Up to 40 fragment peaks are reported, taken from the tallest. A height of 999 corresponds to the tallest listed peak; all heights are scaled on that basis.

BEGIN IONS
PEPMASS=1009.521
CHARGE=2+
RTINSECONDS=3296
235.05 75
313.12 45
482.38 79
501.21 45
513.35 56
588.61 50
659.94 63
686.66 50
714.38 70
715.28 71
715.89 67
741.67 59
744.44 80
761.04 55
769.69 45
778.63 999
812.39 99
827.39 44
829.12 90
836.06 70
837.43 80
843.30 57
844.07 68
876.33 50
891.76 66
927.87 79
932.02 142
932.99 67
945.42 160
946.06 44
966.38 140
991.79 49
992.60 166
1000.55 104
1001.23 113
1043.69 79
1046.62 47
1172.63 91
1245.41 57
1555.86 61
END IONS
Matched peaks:
235.05 b2
501.21 y4
513.35 y9-H2O²⁺
686.66 y12²⁺
744.44 y6
778.63 y14²⁺
836.06 y15²⁺
837.43 b15²⁺
1000.55 parent-H2O²⁺
1043.69 y9
1046.62 b10
1172.63 y10
1555.86 y14
Best hit: YAIDPSKAEAEVGWRPTK 99%
PTMs: none
Theoretical neutral mass: 2017.0269 Da
Explained intensity: 47%
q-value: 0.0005
Order not shown by the fragments: Y1-A2, P5-S6, K7-A8, E11-V12, G13-W14, P16-K18

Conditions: The sample is from Methylorubrum extorquens PA1. Experimental condition: strain: PA1; material: bacterial cells. Enzyme: trypsin. Instrument: Orbitrap Fusion; fragmentation: HCD. Expect fragment mass errors of up to 0.5 m/z.